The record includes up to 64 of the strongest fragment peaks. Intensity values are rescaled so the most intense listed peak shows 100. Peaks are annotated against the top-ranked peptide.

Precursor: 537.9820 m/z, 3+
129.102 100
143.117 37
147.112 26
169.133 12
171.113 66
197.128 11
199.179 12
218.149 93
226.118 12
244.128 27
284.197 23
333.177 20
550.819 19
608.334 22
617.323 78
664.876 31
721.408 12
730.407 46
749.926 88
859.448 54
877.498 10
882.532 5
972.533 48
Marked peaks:
m/z 129.102: y1-H2O
m/z 143.117: a2
m/z 147.112: y1
m/z 171.113: b2
m/z 218.149: y2
m/z 244.128: DK internal
m/z 284.197: b3
m/z 333.177: y3
m/z 550.819: y10++
m/z 608.334: y11++
m/z 617.323: y6
m/z 664.876: y12++
m/z 721.408: y13++
m/z 730.407: y7
m/z 749.926: y14++
m/z 859.448: y8
m/z 882.532: b8
m/z 972.533: y9
Suggested sequence: LGLLDKLELGNLDAK (firm, 99%)
Modifications: none
Error: -0.1 ppm
Backbone bonds with an ion: 12 of 14
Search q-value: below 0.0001
Precursor neutral mass: 1610.924 Da

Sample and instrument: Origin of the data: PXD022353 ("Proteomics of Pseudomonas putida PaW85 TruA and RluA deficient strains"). Organism(s): Pseudomonas putida KT2440. Conditions of this sample: strain: PaW85 (KT2440 isogenic); material: whole cells; genotype: truA deletion; medium: M9 glucose + casamino acids; time: mid-log phase. Proteins were proteolysed with trypsin. Run on LTQ Orbitrap XL.